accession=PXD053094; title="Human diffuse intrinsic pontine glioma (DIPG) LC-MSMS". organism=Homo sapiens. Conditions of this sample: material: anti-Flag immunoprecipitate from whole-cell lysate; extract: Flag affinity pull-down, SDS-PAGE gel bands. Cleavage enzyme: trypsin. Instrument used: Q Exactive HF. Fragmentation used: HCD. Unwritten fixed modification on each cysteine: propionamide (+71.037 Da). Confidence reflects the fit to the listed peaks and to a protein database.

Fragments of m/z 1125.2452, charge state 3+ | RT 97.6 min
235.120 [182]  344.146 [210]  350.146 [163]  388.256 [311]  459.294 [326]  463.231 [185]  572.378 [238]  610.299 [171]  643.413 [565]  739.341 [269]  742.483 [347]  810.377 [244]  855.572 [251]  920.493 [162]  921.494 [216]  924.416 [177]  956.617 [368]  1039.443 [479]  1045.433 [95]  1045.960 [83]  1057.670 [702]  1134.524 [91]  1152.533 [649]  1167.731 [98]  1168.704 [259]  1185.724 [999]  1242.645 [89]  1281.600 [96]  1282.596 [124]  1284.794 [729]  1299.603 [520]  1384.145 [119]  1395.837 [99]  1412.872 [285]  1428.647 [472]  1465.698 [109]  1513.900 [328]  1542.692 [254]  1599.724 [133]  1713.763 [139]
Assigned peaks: 1185.724 (y12), 1284.794 (y13), 1057.670 (y11), 1152.533 (b10), 643.413 (y7), 1299.603 (b11), 1039.443 (b9), 1428.647 (b12), 956.617 (y10), 742.483 (y8), 1513.900 (y15), 459.294 (y5), 388.256 (y4), 739.341 (b6), 1168.704 (y12-NH3), 1542.692 (b13), 855.572 (y9), 810.377 (b7), 572.378 (y6), 463.231 (b4), 235.120 (b2), 924.416 (b8), 610.299 (b5), 350.146 (b3), 1713.763 (b15), 1599.724 (b14), 1282.596 (b11-H2O M+1), 1395.837 (y14-NH3), 1281.600 (b11-H2O), 1134.524 (b10-H2O)
Top candidate: PHDIFEANDLFENGNM(+15.99)TQVQTTLVALAGLAK
ID confidence: 90%
Elemental formula: C148H233N39O49S | Monoisotopic mass: 3372.6660 Da | Cleavages seen: 25 of 30 | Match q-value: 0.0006 | Order taken from the database: P1-H2, T17-Q18, G28-K31